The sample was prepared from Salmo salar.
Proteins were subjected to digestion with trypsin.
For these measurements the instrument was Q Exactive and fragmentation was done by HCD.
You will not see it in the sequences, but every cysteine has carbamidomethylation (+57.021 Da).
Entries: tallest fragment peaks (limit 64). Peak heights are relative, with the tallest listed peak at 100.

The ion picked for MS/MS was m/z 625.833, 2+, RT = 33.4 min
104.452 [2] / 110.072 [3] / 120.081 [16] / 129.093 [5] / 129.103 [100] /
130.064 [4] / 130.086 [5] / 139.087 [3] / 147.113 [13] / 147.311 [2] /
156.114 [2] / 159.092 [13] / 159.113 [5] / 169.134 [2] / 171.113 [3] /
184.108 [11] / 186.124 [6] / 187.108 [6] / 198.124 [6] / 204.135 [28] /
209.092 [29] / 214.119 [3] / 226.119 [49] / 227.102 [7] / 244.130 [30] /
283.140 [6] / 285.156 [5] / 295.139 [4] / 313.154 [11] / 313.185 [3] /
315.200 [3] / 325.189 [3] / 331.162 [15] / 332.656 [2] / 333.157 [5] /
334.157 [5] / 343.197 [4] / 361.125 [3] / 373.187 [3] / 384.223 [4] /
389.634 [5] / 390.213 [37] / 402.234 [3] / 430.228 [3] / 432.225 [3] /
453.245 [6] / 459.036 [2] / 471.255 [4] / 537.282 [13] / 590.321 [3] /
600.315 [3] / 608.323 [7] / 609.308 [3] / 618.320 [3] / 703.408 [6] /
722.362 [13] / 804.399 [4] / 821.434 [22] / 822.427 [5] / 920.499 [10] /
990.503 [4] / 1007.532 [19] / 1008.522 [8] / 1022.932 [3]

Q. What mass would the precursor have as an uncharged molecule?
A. The calculation (m/z − 1.00728) × 2 returns 1249.651 Da.

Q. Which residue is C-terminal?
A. K = lysine.

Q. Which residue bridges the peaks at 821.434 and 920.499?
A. The spacing comes out at 99.065. That corresponds to valine (V), residue mass 99.068.

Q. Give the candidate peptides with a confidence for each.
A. DKSVVNAFWGK [0.99]

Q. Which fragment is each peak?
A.
y1-18: 129.10
b2-18: 226.12
y3: 390.21
b2: 244.13
y2: 204.14
y7: 821.43
y9: 1007.53
immonium F: 120.08
b3: 331.16
immonium W: 159.09
y4: 537.28
y6: 722.36
y1: 147.11
b3-18: 313.15
y8: 920.50
y5: 608.32
b2-17: 227.10
y2-18: 186.12
y2-17: 187.11
internal-FW: 334.16
internal-NAF: 333.16
y1-17: 130.09
internal-VNA: 285.16
internal-VVNA: 384.22
y9-17: 990.50
y7-17: 804.40
internal-VVN: 313.19
a4: 402.23
internal-KSV: 315.20
b4: 430.23
internal-VNAF: 432.23
internal-VN: 214.12
y3-17: 373.19

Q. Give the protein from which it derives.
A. Hemoglobin subunit alpha (hba, P11251), residues 7 to 17; it is shared, with other genes numbering 1.